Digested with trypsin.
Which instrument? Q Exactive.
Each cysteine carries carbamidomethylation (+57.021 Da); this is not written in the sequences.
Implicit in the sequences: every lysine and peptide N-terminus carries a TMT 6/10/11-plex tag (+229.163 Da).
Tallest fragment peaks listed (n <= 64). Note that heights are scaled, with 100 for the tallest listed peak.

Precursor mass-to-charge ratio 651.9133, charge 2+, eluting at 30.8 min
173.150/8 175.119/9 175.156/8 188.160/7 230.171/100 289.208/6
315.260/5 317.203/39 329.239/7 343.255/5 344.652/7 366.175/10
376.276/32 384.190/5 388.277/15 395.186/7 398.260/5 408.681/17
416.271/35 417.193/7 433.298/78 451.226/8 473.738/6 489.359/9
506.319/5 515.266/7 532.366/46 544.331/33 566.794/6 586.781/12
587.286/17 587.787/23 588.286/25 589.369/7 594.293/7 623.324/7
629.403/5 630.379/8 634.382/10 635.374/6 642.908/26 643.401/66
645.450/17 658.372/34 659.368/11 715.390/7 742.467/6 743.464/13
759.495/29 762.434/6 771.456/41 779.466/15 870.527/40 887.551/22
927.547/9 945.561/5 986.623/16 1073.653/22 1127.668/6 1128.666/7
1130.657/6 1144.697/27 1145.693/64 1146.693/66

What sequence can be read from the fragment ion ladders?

From precursor m/z 651.9133 and charge 2+, the neutral mass comes to 1301.812 Da.

y series, read from the C-terminus, starting from water plus a proton (19.018):
y1 376.276: +357.258 = K(+229.16)
y2 433.298: +57.022 = G
y3 532.366: +99.068 = V
y4 645.450: +113.084 = L/I
y5 759.495: +114.045 = N
y6 887.551: +128.056 = Q
y7 986.623: +99.072 = V
From the last y ion to the intact peptide (MH+): 316.20 = S with the terminal +229.16

Reading from the N-terminal end, the b series starts at a proton (1.007):
b1 317.203: +316.196 = S with the terminal +229.16
b2 416.271: +99.068 = V
b3 544.331: +128.060 = Q
b4 658.372: +114.041 = N
b5 771.456: +113.084 = L/I
b6 870.527: +99.071 = V
b7 927.547: +57.020 = G
Delta mass, final b ion to full peptide (MH+ minus water): 357.26 = K(+229.16)

The matched peptide reads SVQNLVGK and has a calculated mass of 1301.807 Da. Caveat: nothing in these steps tells L from I.

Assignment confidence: 0.99
Identified fragments:
230.171	tag ion
289.208	a1
317.203	b1
376.276	y1
388.277	a2
398.260	b2-H2O
416.271	b2
433.298	y2
532.366	y3
544.331	b3
630.379	a4
642.908	precursor-H2O^2
643.401	precursor-NH3^2
645.450	y4
658.372	b4
742.467	y5-NH3
743.464	a5
759.495	y5
771.456	b5
870.527	b6
887.551	y6
927.547	b7
986.623	y7